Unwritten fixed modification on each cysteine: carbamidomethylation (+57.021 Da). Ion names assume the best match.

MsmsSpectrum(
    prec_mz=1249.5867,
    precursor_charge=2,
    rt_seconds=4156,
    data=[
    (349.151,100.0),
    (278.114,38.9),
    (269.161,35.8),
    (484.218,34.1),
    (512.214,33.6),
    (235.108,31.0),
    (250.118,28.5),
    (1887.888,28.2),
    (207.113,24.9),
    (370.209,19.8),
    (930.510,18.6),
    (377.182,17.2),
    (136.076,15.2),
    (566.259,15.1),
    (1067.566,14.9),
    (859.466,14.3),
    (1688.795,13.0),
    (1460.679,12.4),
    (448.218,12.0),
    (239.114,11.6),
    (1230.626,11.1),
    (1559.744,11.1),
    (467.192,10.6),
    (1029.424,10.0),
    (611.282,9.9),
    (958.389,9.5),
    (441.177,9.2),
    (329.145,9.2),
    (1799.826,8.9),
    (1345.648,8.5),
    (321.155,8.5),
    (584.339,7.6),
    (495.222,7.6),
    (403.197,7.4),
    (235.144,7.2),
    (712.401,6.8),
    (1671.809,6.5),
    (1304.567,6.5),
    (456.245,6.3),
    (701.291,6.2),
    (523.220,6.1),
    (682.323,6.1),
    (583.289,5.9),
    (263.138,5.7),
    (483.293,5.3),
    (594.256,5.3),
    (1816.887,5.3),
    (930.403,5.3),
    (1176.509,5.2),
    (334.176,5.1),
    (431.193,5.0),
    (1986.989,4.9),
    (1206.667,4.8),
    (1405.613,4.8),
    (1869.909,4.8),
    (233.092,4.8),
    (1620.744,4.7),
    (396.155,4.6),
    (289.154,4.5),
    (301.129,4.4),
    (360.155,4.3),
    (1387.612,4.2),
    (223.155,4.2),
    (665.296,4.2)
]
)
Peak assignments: 269.161 y2 +HI, 370.209 y3 +T, 483.293 y4 +L, 584.339 y5 +T, 712.401 y6 +Q, 859.466 y7 +F, 930.510 y8 +A, 1067.566 y9 +H, 1230.626 y10 +Y, 1345.648 y11 +D, 1460.679 y12 +D, 1559.744 y13 +V, 1688.795 y14 +E, 1887.888 y16 +AQ, 235.108 b2 +AY, 349.151 b3 +N, 512.214 b4 +Y, 611.282 b5 +V, 682.323 b6 +A, 1799.826 y15-NH3, 594.256 b5-NH3, 665.296 b6-NH3, 207.113 a2, 321.155 a3, 484.218 a4, 583.289 a5, 235.144 int. YV-CO, 239.114 int. TH, 250.118 int. YN-CO, 263.138 int. YV, 278.114 int. YN, 301.129 int. YH, 329.145 int. AQE, 334.176 int. YVA, 377.182 int. NYV, 441.177 int. YNY, 448.218 int. NYVA, 136.076 imm. Y
Sequence: AYNYVAQEVDDYHAFQTLTHI, 99%
Molecular formula: C114H160N28O36; Theoretical neutral mass: 2497.1550 Da; Mass error: +1.5 ppm; Cleavages seen: 18 of 20; Source protein: UDP-glucose:glycoprotein glucosyltransferase 1 (UGGT1, Q9NYU2); Protein's organism: Homo sapiens; Observed mass: 2497.159 Da

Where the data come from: Sampled organism(s): Homo sapiens. Recorded for this sample: clinical group: histologically normal; time: adult; material: monocytes; extract: basic reversed-phase peptide fractionation; method: basic reversed-phase fractionation, LTQ Orbitrap Elite; fraction: 12. Fragmentation was carried out by HCD.